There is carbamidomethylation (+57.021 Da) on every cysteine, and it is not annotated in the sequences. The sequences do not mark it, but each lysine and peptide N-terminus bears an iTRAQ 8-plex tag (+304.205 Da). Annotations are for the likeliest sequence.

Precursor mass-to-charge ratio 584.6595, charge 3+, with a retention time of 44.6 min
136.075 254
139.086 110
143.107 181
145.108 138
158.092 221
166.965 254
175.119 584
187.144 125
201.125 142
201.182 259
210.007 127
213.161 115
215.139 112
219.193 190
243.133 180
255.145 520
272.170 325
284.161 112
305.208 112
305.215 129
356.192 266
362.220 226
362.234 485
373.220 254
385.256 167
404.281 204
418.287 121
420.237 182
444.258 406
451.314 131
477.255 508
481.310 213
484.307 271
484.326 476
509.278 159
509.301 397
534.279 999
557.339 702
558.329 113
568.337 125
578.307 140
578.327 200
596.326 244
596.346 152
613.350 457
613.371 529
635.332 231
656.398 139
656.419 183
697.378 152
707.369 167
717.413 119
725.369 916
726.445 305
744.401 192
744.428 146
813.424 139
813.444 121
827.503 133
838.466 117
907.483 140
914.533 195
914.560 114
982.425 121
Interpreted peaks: 158.092 y1-NH3 | 175.119 y1 | 187.144 TL-CO internal | 201.125 LS internal | 213.161 VL internal | 215.139 TL internal | 243.133 EL internal | 255.145 y2-NH3 | 272.170 y2 | 305.215 whole tag | 362.234 b1 | 385.256 y3 | 481.310 a2 | 484.326 y4 | 509.301 b2 | 568.337 a3 | 578.327 b3-H2O | 596.326 b3 | 596.346 y5-NH3 | 613.350 y11-H2O++ | 613.371 y5 | 697.378 a4 | 707.369 b4-H2O | 725.369 b4 | 726.445 y6 | 827.503 y7 | 838.466 b5 | 907.483 b6-H2O | 914.533 y8
Hits:
1. GFSELSTLEVLPR, probability 99%
PTMs: only the fixed ones; Formula: C72[13C]7H130N19[15N]O24; Intensity explained: 50%; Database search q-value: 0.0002; Species: Felis catus

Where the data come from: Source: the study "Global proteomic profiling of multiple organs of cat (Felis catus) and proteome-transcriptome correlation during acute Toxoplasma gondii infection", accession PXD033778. Sample species: Felis catus. The sample: time: 7 days post-infection. The peptides come from proteins digested with trypsin. The peptides were measured on TripleTOF 5600.